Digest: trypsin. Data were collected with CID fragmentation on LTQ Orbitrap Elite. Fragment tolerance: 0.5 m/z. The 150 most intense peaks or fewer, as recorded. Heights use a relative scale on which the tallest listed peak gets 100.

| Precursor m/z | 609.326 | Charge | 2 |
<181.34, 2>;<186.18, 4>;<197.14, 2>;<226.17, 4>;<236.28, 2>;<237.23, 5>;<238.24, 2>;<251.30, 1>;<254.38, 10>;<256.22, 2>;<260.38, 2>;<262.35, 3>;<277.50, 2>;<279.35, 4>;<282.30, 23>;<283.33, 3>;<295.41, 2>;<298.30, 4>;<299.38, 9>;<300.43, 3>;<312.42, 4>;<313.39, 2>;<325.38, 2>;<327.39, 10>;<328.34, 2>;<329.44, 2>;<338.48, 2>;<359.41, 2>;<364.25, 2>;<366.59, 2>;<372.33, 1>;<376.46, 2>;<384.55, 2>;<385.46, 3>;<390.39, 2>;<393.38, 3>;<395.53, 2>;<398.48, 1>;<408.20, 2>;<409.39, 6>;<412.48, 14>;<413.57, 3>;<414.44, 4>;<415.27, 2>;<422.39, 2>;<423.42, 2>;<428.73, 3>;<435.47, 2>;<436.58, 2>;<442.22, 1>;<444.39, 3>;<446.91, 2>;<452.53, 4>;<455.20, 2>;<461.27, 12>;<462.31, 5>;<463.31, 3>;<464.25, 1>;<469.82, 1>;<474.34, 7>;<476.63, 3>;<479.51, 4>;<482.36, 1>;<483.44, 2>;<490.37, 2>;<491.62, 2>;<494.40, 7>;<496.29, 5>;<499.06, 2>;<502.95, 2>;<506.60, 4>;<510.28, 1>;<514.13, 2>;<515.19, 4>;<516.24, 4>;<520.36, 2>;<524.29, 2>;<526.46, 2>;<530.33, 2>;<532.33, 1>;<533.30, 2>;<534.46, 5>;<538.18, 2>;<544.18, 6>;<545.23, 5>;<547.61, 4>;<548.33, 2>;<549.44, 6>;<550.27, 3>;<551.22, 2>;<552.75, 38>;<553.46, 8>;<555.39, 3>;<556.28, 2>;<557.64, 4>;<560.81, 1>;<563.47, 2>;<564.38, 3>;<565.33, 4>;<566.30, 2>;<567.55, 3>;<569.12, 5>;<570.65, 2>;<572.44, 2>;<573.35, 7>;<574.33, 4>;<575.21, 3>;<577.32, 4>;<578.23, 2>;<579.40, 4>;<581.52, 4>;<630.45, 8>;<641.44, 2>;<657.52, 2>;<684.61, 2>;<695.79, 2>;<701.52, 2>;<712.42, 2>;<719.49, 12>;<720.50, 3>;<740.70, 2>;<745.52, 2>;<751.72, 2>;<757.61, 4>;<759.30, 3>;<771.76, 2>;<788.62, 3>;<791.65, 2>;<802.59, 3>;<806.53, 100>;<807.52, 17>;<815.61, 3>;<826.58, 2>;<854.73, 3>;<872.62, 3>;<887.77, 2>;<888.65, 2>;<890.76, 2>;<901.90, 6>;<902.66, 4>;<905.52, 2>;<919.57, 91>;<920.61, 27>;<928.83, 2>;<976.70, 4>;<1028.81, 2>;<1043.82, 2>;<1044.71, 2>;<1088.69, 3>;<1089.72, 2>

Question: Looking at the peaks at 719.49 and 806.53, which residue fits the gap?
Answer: Peak-to-peak difference 87.04; matches serine (S), residue mass 87.03.

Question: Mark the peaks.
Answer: y2 at 262.35, y4 at 461.27, y6 at 719.49, y7 at 806.53, y8 at 919.57, y9++ at 552.75, b2 at 299.38, b3 at 412.48, b6 at 757.61, y4-NH3 at 444.39, y5-H2O at 572.44, b2-NH3 at 282.30, b3 iso1 at 413.57, y4 iso1 at 462.31, y6 iso1 at 720.50, y7 iso1 at 807.52, y8 iso1 at 920.61

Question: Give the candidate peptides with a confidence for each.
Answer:
- LK(cam)ISEEAQSR (85%)

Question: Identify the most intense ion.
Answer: m/z: 806.53 | Ion: y7 | Description: the last 7 residues (SEEAQSR), charge 1+

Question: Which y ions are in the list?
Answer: y2, y4, y6, y7, y8 and y9.